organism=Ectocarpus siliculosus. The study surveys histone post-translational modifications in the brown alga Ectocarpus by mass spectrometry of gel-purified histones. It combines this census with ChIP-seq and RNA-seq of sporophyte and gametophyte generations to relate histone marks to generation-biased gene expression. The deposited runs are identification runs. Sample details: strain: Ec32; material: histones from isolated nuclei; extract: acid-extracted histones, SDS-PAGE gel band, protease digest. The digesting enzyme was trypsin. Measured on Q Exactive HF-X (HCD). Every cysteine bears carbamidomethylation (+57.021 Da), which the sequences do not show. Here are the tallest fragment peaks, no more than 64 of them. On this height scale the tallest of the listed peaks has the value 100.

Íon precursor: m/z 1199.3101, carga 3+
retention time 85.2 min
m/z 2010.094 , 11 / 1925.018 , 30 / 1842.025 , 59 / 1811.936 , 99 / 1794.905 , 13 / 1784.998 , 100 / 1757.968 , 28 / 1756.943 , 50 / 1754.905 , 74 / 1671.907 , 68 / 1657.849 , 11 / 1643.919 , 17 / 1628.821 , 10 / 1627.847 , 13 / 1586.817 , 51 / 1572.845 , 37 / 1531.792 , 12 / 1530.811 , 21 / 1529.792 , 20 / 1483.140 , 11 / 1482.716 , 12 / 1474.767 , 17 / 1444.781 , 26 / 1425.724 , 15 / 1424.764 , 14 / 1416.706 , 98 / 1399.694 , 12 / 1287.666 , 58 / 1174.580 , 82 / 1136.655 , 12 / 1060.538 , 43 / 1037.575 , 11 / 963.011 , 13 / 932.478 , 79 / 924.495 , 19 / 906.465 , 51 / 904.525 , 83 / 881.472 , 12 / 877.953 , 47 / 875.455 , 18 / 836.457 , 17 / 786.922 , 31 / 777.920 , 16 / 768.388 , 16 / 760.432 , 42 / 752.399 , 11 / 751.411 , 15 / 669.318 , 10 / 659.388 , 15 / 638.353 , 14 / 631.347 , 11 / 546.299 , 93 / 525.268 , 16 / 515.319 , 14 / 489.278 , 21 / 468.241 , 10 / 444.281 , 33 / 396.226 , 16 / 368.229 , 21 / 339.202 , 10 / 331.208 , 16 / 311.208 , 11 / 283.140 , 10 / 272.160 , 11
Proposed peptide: GLTYTIVRPGGLTDGAVIGPAGIELNQGDTIGGTVGR (high, 99%)
PTMs: none
Formula: C156H259N45O52
Theoretical neutral mass: 3594.9006 Da
Error: +2.2 ppm
Bonds covered: 24 of 36
Taxon: Ectocarpus siliculosus
Precursor neutral mass: 3594.908 Da
Stretches of unproven order: G1-T3, Y4-T5, I6-V7, P9-D14, G33-T34, V35-R37
Annotated peaks: 331.21 y_3 | 489.28 y_5 | 546.30 y_6 | 659.39 y_7 | 760.43 y_8 | 875.46 y_9 | 932.48 y_10 | 1060.54 y_11 | 1174.58 y_12 | 1287.67 y_13 | 1416.71 y_14 | 1529.79 y_15 | 1586.82 y_16 | 1657.85 y_17 | 1754.91 y_18 | 877.95 y_18++ | 1811.94 y_19 | 906.47 y_19++ | 1925.02 y_20 | 963.01 y_20++ | 1424.76 y_30++ | 1530.81 y_32++ | 272.16 b_3 | 904.53 b_8 | 1444.78 b_14 | 751.41 b_15++ | 1572.85 b_16 | 786.92 b_16++ | 1671.91 b_17 | 836.46 b_17++ | 1785.00 b_18 | 1842.03 b_19 | 2010.09 b_21 | 1399.69 y_14-NH3 | 1794.91 y_19-NH3 | 631.35 b_6-H2O | 777.92 b_16-H2O++ | 1643.92 a_17 | 283.14 internal GPAG | 339.20 internal IGPA